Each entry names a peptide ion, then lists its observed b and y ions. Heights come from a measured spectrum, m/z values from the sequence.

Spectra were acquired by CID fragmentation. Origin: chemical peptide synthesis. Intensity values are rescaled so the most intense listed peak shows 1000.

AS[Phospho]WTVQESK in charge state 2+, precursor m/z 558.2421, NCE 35
234.1448   340 "y2"
239.0428   70 "b2"
246.1266   10 "y4²⁺"
295.6609   20 "y5²⁺"
346.1847   50 "y6²⁺"
363.1874   360 "y3"
425.1221   60 "b3"
439.2243   220 "y7²⁺"
491.2460   1000 "y4"
522.7235   120 "y8²⁺"
526.1697   230 "b4"
590.3144   490 "y5"
625.2382   130 "b5"
691.3621   510 "y6"
753.2968   80 "b6"
877.4414   390 "y7"
882.3394   210 "b7"
969.3713   60 "b8"
1044.4398   10 "y8"

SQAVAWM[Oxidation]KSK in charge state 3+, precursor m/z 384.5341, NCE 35
216.0979   140 "b2"
287.1350   20 "b3"
348.1809   10 "y5²⁺"
433.2336   60 "y7²⁺"
459.7287   10 "b8²⁺"
468.7522   1000 "y8²⁺"
509.2752   10 "y4"
532.7815   20 "y9²⁺"

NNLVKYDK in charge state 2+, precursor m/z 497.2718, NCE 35
147.1128   60 "y1"
229.0931   500 "b2"
262.1397   100 "y2"
326.6869   10 "y5²⁺"
342.1772   640 "b3"
383.2289   50 "y6²⁺"
424.2191   80 "b7²⁺"
425.2031   510 "y3"
440.2504   440 "y7²⁺"
441.2456   220 "b4"
553.2980   390 "y4"
569.3406   10 "b5"
652.3665   1000 "y5"
732.4039   80 "b6"
765.4505   680 "y6"
847.4308   370 "b7"
879.4935   40 "y7"

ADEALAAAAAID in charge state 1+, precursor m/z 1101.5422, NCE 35
571.2722   20 "b6"
642.3093   40 "b7"
713.3464   140 "b8"
784.3835   310 "b9"
855.4207   740 "b10"
968.5048   1000 "b11"